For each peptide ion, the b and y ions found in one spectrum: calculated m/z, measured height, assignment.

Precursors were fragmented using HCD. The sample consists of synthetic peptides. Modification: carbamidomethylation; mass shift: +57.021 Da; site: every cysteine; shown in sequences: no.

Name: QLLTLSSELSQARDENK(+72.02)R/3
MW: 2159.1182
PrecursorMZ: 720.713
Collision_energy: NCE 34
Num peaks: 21
175.119 20 y1+
242.150 22 b2+
355.234 12 b3+
375.235 2 y2+
456.282 2 b4+
480.746 2 y7++
489.278 5 y3+
544.776 2 y8++
588.292 5 y9++
618.321 10 y4+
644.834 13 y10++
709.355 8 y11++
714.396 2 b13++
733.348 3 y5+
752.871 29 y12++
796.387 100 y13++
852.929 54 y14++
903.453 83 y15++
959.995 92 y16++
960.486 87 y7+
1016.537 7 y17++

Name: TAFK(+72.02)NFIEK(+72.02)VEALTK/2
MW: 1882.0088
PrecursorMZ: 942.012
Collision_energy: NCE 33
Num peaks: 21
147.113 30 y1+
173.092 59 b2+
248.160 61 y2+
320.160 26 b3+
361.245 37 y3+
432.282 61 y4+
520.277 21 b4+
561.324 82 y5+
612.319 5 b9++
634.320 15 b5+
660.393 53 y6+
781.388 21 b6+
818.435 5 b13++
860.509 49 y7+
894.472 6 b7+
989.551 100 y8+
1023.515 8 b8+
1102.635 96 y9+
1249.704 69 y10+
1363.747 100 y11+
1563.863 21 y12+

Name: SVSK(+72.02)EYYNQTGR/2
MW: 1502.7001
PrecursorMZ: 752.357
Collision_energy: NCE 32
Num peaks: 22
175.119 8 y1+
187.108 46 b2+
232.140 24 y2+
333.188 23 y3+
369.680 1 y6++
461.247 18 y4+
474.256 7 b4+
522.238 1 b8++
575.290 34 y5+
603.298 4 b5+
615.791 8 y9++
659.307 2 y10++
738.353 66 y6+
766.362 1 b6+
901.416 94 y7+
929.425 1 b7+
1030.459 100 y8+
1171.527 1 b9+
1230.575 15 y9+
1272.574 1 b10+
1317.607 52 y10+
1416.675 1 y11+

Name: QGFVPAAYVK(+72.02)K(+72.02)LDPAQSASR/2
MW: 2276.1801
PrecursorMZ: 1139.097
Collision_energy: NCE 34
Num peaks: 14
175.119 16 y1+
186.087 11 b2+
333.156 46 b3+
420.220 5 y4+
432.224 8 b4+
548.279 3 y5+
716.369 100 y7+
831.396 12 y8+
944.480 9 y9+
1144.596 7 y10+
1344.712 8 y11+
1443.780 8 y12+
1606.844 5 y13+
1845.970 7 y16+

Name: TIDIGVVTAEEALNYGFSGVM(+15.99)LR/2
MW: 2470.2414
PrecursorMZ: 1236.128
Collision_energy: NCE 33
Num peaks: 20
175.119 53 y1+
215.139 33 b2+
288.203 13 y2+
330.166 100 b3+
435.238 17 y3+
443.250 10 b4+
500.271 27 b5+
591.328 19 y5+
599.340 23 b6+
678.360 22 y6+
825.429 10 y7+
882.450 56 y8+
1045.514 34 y9+
1159.556 37 y10+
1272.641 19 y11+
1343.678 27 y12+
1472.720 24 y13+
1601.763 20 y14+
1773.848 46 y16+
1872.916 15 y17+

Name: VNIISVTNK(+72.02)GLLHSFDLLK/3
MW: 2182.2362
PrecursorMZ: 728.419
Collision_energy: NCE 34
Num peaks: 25
147.113 14 y1+
214.119 100 b2+
260.197 9 y2+
327.203 27 b3+
373.281 7 y3+
430.237 2 y7++
440.287 1 b4+
488.308 3 y4+
635.376 4 y5+
671.890 4 y11++
722.408 11 y6+
728.912 6 y12++
779.435 19 y13++
828.970 4 y14++
859.467 19 y7+
872.486 16 y15++
929.028 9 y16++
972.551 14 y8+
985.570 2 y17++
1085.635 4 y9+
1142.657 27 y10+
1342.773 7 y11+
1456.816 6 y12+
1557.864 7 y13+
1743.964 1 y15+

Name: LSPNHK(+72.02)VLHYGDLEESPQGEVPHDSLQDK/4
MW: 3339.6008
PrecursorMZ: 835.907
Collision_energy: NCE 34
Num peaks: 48
147.113 9 y1+
201.123 8 b2+
262.140 11 y2+
390.198 4 y3+
412.219 2 b4+
421.704 16 y7++
470.230 38 y8++
503.282 3 y4+
519.764 3 y9++
549.278 7 b5+
549.806 6 b9++
590.314 14 y5+
631.338 2 b10++
659.849 4 b11++
705.341 19 y6+
706.348 6 b18+++
717.362 13 b12++
725.352 16 y13++
725.355 16 b19+++
749.394 6 b6+
768.868 6 y14++
773.904 7 b13++
833.389 2 y15++
838.426 15 b14++
842.400 14 y7+
848.462 9 b7+
897.911 1 y16++
902.947 13 b15++
939.453 100 y8+
946.463 20 b16++
954.453 2 y17++
961.547 8 b8+
1011.966 1 y18++
1038.521 10 y9+
1040.477 3 y19++
1059.019 3 b18++
1087.529 4 b19++
1098.605 8 b9+
1122.009 3 y20++
1152.051 6 b20++
1167.564 4 y10+
1224.585 17 y11+
1261.669 2 b10+
1352.644 2 y12+
1449.697 8 y13+
1536.729 2 y14+
1675.844 1 b14+
1804.886 2 b15+

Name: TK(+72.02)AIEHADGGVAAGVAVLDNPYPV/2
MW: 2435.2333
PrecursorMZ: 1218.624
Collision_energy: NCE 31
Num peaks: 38
215.139 100 y2+
302.171 2 b2+
373.208 3 b3+
378.202 5 y3+
475.255 19 y4+
486.292 2 b4+
589.298 4 y5+
611.807 6 b12++
647.325 6 b13++
675.836 10 b14++
704.325 1 y6+
725.370 10 b15++
752.394 10 b6+
760.889 17 b16++
810.423 2 b17++
817.409 3 y7+
823.431 5 b7+
916.477 1 y8+
924.479 1 b19++
938.458 7 b8+
981.500 1 b20++
987.515 3 y9+
1030.026 1 b21++
1032.523 1 y21++
1052.501 1 b10+
1143.604 1 y11+
1151.569 7 b11+
1160.084 1 b23++
1222.606 15 b12+
1293.643 11 b13+
1350.665 3 b14+
1449.733 8 b15+
1498.790 1 y16+
1520.770 5 b16+
1619.839 2 b17+
1732.923 1 b18+
1847.950 2 b19+
1961.993 1 b20+

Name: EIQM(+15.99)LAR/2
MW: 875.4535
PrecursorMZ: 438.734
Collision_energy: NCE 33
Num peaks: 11
175.119 92 y1+
243.134 11 b2+
246.156 90 y2+
253.641 3 y4++
317.671 7 y5++
359.240 100 y3+
371.193 3 b3+
374.213 3 y6++
506.276 70 y4+
634.334 85 y5+
747.418 4 y6+

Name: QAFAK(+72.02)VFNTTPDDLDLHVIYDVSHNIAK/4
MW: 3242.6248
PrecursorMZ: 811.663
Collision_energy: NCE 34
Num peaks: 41
147.113 12 y1+
200.103 18 b2+
218.150 9 y2+
309.666 8 b5++
331.234 6 y3+
347.171 10 b3+
359.200 2 b6++
418.208 23 b4+
420.231 5 y11+++
445.277 16 y4+
540.280 8 b9++
582.336 12 y5+
618.325 26 b5+
669.368 17 y6+
688.685 10 y18+++
698.373 6 y12++
717.393 32 b6+
722.367 3 y19+++
733.376 3 b19+++
754.915 9 y13++
768.436 22 y7+
810.899 2 b14++
864.461 8 b7+
868.412 13 b15++
868.970 5 y15++
883.463 19 y8+
924.954 9 b16++
926.484 13 y16++
978.504 5 b8+
983.997 12 y17++
1032.523 100 y18++
1046.526 39 y9+
1079.552 3 b9+
1083.047 14 y19++
1133.571 7 y20++
1159.611 56 y10+
1190.593 5 y21++
1258.679 33 y11+
1395.738 26 y12+
1508.822 10 y13+
1623.849 4 y14+

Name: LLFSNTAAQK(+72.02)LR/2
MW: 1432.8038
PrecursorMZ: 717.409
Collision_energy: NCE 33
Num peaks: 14
175.119 43 y1+
227.175 55 b2+
288.203 11 y2+
374.244 6 b3+
488.319 17 y3+
573.811 19 b10++
616.378 30 y4+
687.415 65 y5+
758.452 61 y6+
859.500 49 y7+
946.499 10 b9+
973.543 47 y8+
1060.575 100 y9+
1207.643 85 y10+